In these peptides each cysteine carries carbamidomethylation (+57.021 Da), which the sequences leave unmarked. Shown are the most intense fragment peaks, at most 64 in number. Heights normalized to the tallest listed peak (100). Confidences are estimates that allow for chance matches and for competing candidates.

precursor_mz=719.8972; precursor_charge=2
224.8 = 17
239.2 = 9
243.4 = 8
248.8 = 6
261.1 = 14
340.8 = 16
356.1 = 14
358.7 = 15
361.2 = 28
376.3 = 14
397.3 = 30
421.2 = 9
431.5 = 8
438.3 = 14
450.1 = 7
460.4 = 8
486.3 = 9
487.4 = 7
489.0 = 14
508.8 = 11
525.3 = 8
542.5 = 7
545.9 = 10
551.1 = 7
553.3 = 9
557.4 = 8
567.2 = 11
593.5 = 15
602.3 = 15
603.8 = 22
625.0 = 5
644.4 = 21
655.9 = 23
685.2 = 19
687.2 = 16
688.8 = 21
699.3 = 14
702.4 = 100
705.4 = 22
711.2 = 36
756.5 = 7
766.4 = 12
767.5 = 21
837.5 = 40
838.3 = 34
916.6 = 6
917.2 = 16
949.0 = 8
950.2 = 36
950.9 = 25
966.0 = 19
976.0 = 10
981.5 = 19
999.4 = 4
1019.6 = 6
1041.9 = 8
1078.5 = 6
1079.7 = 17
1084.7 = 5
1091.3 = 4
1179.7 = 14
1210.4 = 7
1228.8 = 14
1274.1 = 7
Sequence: M(ox)LDILAEYLTIK (high)
Monoisotopic mass: 1437.7789 Da
Precursor error: +0.7 ppm
Bond coverage: 5 of 11
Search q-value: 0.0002
Organism: Homo sapiens
Observed mass: 1437.780 Da
Matched peaks: b2 261.1, y3 361.2, b5 602.3, precursor-H2O++ 711.2, y6 766.4, y7 837.5, b9 1078.5, b10 1179.7

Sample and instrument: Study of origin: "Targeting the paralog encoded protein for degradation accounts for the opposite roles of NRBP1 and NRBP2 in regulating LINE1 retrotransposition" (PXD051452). The sample analysed here came from Homo sapiens. Sample conditions: strain: MCF-7; material: cells; extract: immunoprecipitate, in-gel trypsin digest. Digestion: trypsin. MS2 resolution: low (0.5 m/z tolerance).